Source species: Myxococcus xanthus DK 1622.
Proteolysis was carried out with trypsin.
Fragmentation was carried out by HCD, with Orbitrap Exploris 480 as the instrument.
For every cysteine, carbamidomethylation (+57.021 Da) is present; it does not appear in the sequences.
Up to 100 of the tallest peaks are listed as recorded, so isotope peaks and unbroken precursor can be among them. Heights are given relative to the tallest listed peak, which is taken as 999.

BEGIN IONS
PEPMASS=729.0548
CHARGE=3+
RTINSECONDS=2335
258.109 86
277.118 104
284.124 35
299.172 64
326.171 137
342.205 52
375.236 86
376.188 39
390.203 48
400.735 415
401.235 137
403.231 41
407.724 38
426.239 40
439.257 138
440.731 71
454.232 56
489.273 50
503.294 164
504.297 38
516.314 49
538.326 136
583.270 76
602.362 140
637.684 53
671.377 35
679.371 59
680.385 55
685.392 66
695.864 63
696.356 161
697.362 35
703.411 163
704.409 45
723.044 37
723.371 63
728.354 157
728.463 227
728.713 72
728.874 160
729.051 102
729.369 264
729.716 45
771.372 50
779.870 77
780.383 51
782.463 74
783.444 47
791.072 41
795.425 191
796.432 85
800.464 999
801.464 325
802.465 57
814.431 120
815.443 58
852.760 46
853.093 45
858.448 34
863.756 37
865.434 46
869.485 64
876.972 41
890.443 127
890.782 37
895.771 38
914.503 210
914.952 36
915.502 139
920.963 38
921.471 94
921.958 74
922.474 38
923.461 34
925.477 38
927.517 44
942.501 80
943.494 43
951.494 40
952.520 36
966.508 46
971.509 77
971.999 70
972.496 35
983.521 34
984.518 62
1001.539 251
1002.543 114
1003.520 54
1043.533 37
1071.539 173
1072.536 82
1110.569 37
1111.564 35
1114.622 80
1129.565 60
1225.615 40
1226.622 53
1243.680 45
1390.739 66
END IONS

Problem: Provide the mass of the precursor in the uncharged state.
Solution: Mass (neutral) 2184.143 Da, computed as (m/z − 1.00728) × 3.

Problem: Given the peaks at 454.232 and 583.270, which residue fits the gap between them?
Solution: The residue mass of glutamate (E) is 129.043, which matches the gap of 129.038.

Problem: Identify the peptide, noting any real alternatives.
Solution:
1) AGEPVELVFELSNPTVQSLR, almost certain, 99%

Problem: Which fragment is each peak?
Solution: 375.24 y3+ | 503.29 y4+ | 602.36 y5+ | 703.41 y6+ | 800.46 y7+ | 400.74 y7++ | 914.50 y8+ | 1001.54 y9+ | 1114.62 y10+ | 1390.74 y12+ | 695.86 y12++ | 258.11 b3+ | 454.23 b5+ | 583.27 b6+ | 696.36 b7+ | 795.43 b8+ | 942.50 b9+ | 1071.54 b10+ | 783.44 y7-NH3+ | 983.52 y9-H2O+ | 984.52 y9-NH3+ | 729.05 precursor+++ | 277.12 int. FE | 284.12 int. GEP | 326.17 int. EPV | 342.21 int. VEL | 376.19 int. VFE | 390.20 int. FEL | 439.26 int. PVEL | 489.27 int. ELVF | 538.33 int. PVELV | 685.39 int. PVELVF | 401.24 y7++ isotope | 504.30 y4+ isotope | 697.36 b7+ isotope | 704.41 y6+ isotope | 796.43 b8+ isotope | 801.46 y7+ isotope | 802.47 y7+ 2nd isotope | 915.50 y8+ isotope | 1002.54 y9+ isotope | 1072.54 b10+ isotope

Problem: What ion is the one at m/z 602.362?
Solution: The peak at m/z 602.362 is assigned to y5+, which represents the last 5 residues (VQSLR), charge 1+.

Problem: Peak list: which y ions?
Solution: y3, y4, y5, y6, y7, y8, y9, y10 and y12.